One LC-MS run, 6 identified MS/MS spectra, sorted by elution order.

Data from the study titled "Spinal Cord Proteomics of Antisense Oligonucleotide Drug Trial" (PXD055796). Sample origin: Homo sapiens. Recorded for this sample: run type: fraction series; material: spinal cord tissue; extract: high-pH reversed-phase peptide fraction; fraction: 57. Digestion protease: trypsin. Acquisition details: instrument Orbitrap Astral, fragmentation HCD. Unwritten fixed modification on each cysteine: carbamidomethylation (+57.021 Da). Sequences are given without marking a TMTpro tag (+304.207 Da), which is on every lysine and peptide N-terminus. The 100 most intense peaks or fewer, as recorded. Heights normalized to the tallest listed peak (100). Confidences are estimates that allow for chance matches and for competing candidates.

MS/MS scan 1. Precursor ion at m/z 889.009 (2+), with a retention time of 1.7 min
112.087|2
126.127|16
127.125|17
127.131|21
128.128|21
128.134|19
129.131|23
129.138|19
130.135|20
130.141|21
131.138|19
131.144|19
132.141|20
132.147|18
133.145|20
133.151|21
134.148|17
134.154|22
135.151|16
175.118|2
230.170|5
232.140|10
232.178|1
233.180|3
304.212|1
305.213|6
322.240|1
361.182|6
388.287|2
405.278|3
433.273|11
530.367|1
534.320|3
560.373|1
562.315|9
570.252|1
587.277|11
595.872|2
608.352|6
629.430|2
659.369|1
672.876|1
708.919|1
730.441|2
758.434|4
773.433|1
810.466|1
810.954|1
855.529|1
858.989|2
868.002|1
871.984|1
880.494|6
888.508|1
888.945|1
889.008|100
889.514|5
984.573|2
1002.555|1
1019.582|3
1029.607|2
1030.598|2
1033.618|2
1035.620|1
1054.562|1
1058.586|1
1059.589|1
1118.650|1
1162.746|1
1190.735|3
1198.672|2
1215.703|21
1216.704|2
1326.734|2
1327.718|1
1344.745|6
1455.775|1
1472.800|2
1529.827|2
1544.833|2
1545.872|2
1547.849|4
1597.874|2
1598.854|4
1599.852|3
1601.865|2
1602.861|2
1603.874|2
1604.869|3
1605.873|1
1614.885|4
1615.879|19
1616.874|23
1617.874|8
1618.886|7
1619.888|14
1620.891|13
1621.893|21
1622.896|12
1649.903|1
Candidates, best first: {"QEPVKPEEGR": "almost certain, 99%"}
Matched peaks: 175.118 y1; 232.140 y2; 361.182 y3; 587.277 y5; 1019.582 y6; 1118.650 y7; 1215.703 y8; 608.352 y8++; 1344.745 y9; 672.876 y9++; 433.273 b1; 562.315 b2; 659.369 b3; 758.434 b4; 1190.735 b5; 595.872 b5++; 708.919 b7++; 1545.872 b8; 773.433 b8++; 570.252 y5-NH3; 1002.555 y6-NH3; 1198.672 y8-NH3; 1326.734 y9-H2O; 1327.718 y9-NH3; 405.278 a1; 534.320 a2; 730.441 a4; 1162.746 a5; 880.494 p-NH3++; 889.008 p++; 629.430 PVK internal; 855.529 PVKPE internal; 984.573 PVKPEE internal; 112.087 R-NH3 immonium; 305.213 cleaved tag; 126.127 reporter; 127.125 reporter; 127.131 reporter; 128.128 reporter; 128.134 reporter; 129.131 reporter; 129.138 reporter; 130.135 reporter; 130.141 reporter; 131.138 reporter; 131.144 reporter; 132.141 reporter; 132.147 reporter; 133.145 reporter; 133.151 reporter; 134.148 reporter; 134.154 reporter; 135.151 reporter; 889.514 p++ M+1; 1216.704 y8 M+1

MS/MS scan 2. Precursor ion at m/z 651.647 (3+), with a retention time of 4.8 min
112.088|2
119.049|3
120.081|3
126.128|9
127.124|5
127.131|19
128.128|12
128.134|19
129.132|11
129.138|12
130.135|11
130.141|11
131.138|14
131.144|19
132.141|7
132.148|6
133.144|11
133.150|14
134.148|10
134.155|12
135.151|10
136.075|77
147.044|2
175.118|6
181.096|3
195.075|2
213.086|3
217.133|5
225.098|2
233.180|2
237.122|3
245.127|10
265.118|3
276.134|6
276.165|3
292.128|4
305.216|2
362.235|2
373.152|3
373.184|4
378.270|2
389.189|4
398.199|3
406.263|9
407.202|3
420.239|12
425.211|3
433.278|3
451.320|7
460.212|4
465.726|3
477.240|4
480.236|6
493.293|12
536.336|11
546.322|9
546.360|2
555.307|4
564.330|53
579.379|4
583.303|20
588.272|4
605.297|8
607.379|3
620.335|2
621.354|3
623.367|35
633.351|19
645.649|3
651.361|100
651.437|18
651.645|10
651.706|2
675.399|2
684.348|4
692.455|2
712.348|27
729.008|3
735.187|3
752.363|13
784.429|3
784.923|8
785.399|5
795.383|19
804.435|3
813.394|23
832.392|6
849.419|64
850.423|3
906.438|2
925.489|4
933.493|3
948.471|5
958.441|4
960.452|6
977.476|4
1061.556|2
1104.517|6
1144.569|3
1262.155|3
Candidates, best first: {"DYETYQPFQNSTR": "almost certain, 99%"}
Matched peaks: 175.118 y1; 276.165 y2; 477.240 y4; 605.297 y5; 752.363 y6; 849.419 y7; 425.211 y7++; 977.476 y8; 420.239 b1; 583.303 b2; 712.348 b3; 813.394 b4; 1104.517 b6; 460.212 y4-NH3; 588.272 y5-NH3; 832.392 y7-NH3; 960.452 y8-NH3; 480.236 y8-H2O++; 795.383 b4-H2O; 958.441 b5-H2O; 555.307 a2; 684.348 a3; 785.399 a4; 645.649 p-H2O+++; 651.645 p+++; 217.133 PF-CO internal; 237.122 TY-CO internal; 245.127 PF internal; 265.118 TY internal; 276.134 FQ internal; 292.128 YQ internal; 373.184 QPF internal; 112.088 R-NH3 immonium; 120.081 F immonium; 136.075 Y immonium; 305.216 cleaved tag; 126.128 reporter; 127.124 reporter; 127.131 reporter; 128.128 reporter; 128.134 reporter; 129.132 reporter; 129.138 reporter; 130.135 reporter; 130.141 reporter; 131.138 reporter; 131.144 reporter; 132.141 reporter; 132.148 reporter; 133.144 reporter; 133.150 reporter; 134.148 reporter; 134.155 reporter; 135.151 reporter; 850.423 y7 M+1

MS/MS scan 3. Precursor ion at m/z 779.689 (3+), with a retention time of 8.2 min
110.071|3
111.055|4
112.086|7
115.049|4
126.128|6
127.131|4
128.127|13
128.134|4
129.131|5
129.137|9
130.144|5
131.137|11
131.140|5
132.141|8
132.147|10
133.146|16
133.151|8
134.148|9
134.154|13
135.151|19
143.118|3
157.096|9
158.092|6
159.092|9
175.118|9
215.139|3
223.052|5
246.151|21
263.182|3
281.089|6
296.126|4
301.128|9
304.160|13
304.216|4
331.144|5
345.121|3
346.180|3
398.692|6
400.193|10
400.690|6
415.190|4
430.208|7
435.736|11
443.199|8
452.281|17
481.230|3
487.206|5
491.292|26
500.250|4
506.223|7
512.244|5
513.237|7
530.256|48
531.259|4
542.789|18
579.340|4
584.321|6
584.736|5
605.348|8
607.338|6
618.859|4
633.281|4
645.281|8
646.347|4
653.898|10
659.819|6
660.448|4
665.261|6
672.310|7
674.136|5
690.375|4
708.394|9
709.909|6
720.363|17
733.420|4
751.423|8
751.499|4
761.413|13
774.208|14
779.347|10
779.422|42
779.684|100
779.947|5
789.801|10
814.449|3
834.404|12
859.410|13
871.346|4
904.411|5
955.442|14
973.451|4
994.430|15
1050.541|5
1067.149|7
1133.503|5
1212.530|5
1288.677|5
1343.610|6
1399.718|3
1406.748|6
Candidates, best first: {"WNDNCPSWNTIDPEER": "almost certain, 99%"}
Matched peaks: 175.118 y1; 304.160 y2; 530.256 y4; 645.281 y5; 859.410 y7; 430.208 y7++; 973.451 y8; 1343.610 y11; 672.310 y11++; 491.292 b1; 720.363 b3; 834.404 b4; 994.430 b5; 158.092 y1-NH3; 415.190 y3-H2O; 512.244 y4-H2O; 955.442 y8-H2O; 779.684 p+++; 345.121 CPS internal; 112.086 R-NH3 immonium; 159.092 W immonium; 126.128 reporter; 127.131 reporter; 128.127 reporter; 128.134 reporter; 129.131 reporter; 129.137 reporter; 130.144 reporter; 131.137 reporter; 131.140 reporter; 132.141 reporter; 132.147 reporter; 133.146 reporter; 133.151 reporter; 134.148 reporter; 134.154 reporter; 135.151 reporter; 531.259 y4 M+1

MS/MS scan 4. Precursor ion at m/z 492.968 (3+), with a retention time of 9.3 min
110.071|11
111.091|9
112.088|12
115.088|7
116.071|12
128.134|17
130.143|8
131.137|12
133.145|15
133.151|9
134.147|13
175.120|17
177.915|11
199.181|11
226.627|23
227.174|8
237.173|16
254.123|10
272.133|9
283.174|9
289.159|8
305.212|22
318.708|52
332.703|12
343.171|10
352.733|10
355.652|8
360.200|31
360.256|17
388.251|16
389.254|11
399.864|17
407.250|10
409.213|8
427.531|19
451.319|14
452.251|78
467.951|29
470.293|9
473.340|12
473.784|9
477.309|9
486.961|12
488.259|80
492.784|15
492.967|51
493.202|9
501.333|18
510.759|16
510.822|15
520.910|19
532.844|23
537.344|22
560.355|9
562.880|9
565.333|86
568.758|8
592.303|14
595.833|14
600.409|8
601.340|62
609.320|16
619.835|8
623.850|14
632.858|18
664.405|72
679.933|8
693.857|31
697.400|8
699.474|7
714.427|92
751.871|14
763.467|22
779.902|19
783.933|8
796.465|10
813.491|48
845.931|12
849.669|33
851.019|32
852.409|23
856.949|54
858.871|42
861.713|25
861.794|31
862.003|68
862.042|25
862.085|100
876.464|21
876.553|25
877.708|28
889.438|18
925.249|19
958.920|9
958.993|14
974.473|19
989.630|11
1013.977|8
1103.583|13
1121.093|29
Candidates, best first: {"M[+15.9949]LVVLLQANR": "almost certain, 99%"}
Matched peaks: 175.120 y1; 289.159 y2; 360.200 y3; 488.259 y4; 601.340 y5; 714.427 y6; 813.491 y7; 407.250 y7++; 452.251 b1; 565.333 b2; 664.405 b3; 763.467 b4; 876.553 b5; 989.630 b6; 272.133 y2-NH3; 343.171 y3-NH3; 697.400 y6-NH3; 796.465 y7-NH3; 501.333 b2-CH4SO; 699.474 b4-CH4SO; 537.344 a2; 486.961 p-H2O+++; 492.967 p+++; 112.088 R-NH3 immonium; 305.212 cleaved tag; 128.134 reporter; 130.143 reporter; 131.137 reporter; 133.145 reporter; 133.151 reporter; 134.147 reporter

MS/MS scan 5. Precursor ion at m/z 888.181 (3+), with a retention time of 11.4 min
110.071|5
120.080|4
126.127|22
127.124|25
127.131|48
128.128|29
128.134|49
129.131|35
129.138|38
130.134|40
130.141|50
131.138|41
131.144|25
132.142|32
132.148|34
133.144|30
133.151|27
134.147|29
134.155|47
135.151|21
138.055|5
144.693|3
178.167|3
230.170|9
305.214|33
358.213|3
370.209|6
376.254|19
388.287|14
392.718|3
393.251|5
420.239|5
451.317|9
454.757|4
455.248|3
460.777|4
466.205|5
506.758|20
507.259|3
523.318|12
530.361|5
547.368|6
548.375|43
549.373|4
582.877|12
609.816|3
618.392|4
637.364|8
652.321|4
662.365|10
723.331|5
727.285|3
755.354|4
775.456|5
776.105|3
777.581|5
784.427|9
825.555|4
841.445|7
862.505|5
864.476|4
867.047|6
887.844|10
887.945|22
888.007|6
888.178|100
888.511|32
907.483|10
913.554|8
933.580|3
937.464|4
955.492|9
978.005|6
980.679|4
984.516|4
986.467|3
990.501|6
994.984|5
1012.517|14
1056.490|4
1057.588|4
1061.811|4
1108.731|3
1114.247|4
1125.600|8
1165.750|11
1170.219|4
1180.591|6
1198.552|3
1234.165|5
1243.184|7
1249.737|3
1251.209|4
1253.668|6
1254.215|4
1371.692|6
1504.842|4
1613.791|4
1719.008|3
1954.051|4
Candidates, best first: {"AFNFGNGLQMLGQKPK": "almost certain, 99%"}
Matched peaks: 451.317 y1; 548.375 y2; 980.679 y3; 1108.731 y4; 1165.750 y5; 376.254 b1; 523.318 b2; 637.364 b3; 784.427 b4; 841.445 b5; 955.492 b6; 1012.517 b7; 1125.600 b8; 1253.668 b9; 530.361 y2-H2O; 984.516 a7; 888.178 p+++; 466.205 FNFG internal; 618.392 GQK internal; 120.080 F immonium; 305.214 cleaved tag; 126.127 reporter; 127.124 reporter; 127.131 reporter; 128.128 reporter; 128.134 reporter; 129.131 reporter; 129.138 reporter; 130.134 reporter; 130.141 reporter; 131.138 reporter; 131.144 reporter; 132.142 reporter; 132.148 reporter; 133.144 reporter; 133.151 reporter; 134.147 reporter; 134.155 reporter; 135.151 reporter; 549.373 y2 M+1; 888.511 p+++ M+1

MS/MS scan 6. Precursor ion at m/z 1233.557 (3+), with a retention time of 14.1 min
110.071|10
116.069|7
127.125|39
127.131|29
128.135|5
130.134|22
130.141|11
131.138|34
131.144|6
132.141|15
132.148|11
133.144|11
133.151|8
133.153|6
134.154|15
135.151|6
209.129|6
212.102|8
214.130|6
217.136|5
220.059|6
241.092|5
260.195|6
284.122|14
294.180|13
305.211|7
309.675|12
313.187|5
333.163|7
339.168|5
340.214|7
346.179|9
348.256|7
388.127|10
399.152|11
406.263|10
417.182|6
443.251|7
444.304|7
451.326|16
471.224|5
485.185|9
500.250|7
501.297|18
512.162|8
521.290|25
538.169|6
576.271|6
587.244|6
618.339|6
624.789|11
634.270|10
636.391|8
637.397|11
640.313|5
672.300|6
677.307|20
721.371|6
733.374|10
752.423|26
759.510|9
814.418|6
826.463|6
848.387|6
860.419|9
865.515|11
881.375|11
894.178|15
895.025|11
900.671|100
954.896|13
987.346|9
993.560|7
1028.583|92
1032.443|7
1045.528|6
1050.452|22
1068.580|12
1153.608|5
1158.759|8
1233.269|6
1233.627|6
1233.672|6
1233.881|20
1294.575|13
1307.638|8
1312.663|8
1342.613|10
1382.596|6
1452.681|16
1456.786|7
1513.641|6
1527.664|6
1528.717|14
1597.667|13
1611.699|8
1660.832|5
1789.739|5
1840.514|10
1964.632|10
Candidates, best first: {"SEPDDSDPFSFDGPEIMGCTGCQIDWK": "almost certain, 99%"}
Matched peaks: 451.326 y1; 637.397 y2; 752.423 y3; 865.515 y4; 993.560 y5; 1153.608 y6; 1528.717 y10; 1382.596 y21++; 521.290 b2; 618.339 b3; 733.374 b4; 848.387 b5; 1050.452 b7; 1294.575 b9; 1032.443 b7-H2O; 284.122 GPE internal; 399.152 DGPE internal; 471.224 PEIM internal; 305.211 cleaved tag; 127.125 reporter; 127.131 reporter; 128.135 reporter; 130.134 reporter; 130.141 reporter; 131.138 reporter; 131.144 reporter; 132.141 reporter; 132.148 reporter; 133.144 reporter; 133.151 reporter; 133.153 reporter; 134.154 reporter; 135.151 reporter